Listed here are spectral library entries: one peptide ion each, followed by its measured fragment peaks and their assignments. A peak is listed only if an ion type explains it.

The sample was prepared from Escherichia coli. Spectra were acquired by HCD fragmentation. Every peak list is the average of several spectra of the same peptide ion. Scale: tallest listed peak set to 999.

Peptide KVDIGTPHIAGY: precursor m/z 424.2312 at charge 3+
110.072 361 imm(H)
136.076 999 imm(Y)
182.081 310 y1
207.124 57 internal-PH-CO
235.119 155 internal-PH
239.102 89 y2
251.150 22 internal-HI
343.197 42 b3
348.202 36 internal-PHI
415.729 25 b8-H2O 2+
419.240 21 internal-PHIA
456.282 23 b4
476.262 23 internal-PHIAG
513.303 47 b5
596.339 30 b6-H2O
614.350 60 b6
657.335 40 y6
693.392 42 b7-H2O
711.403 47 b7
830.451 24 b8-H2O
848.461 73 b8
Confidence: 0.99

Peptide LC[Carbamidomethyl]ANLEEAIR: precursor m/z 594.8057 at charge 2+
84.045 60 imm(E-H2O)
86.097 999 imm(L/I)
102.055 57 imm(E)
133.043 97 imm(C(cam))
158.093 59 y1-NH3
175.119 272 y1
246.127 55 a2
271.176 38 y2-NH3
274.122 122 b2
288.203 35 y2
346.117 48 internal-C[Carbamidomethyl]AN
359.240 77 y3
372.175 40 internal-LEE
488.282 91 y4
617.326 117 y5
730.409 81 y6
827.424 35 y7-NH3
844.451 142 y7
915.489 290 y8
1075.519 46 y9
Confidence: 0.99

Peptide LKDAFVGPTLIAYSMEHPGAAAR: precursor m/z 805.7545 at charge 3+
175.119 270 y1
215.139 107 internal-TL
242.186 222 b2
256.129 109 internal-GPT
334.139 280 internal-DAF
357.213 183 b3
369.216 180 internal-GPTL
428.248 95 b4
433.207 143 internal-DAFV
462.233 107 internal-KDAF
542.305 999 y6
547.325 91 a5
575.319 178 b5
595.271 97 y11 2+
630.791 107 y12 2+
674.386 254 b6
679.360 447 y7
687.330 96 y13 2+
731.407 106 b7
808.405 255 y8
842.925 252 y16 2+
871.437 607 y17 2+
920.971 263 y18 2+
939.441 238 y9
994.507 135 y19 2+
1026.476 507 y10
1042.593 110 b10
1087.536 155 y21 2+
1155.669 400 b11
1189.539 499 y11
1260.577 705 y12
1373.662 303 y13
1741.865 95 y17
Confidence: 0.99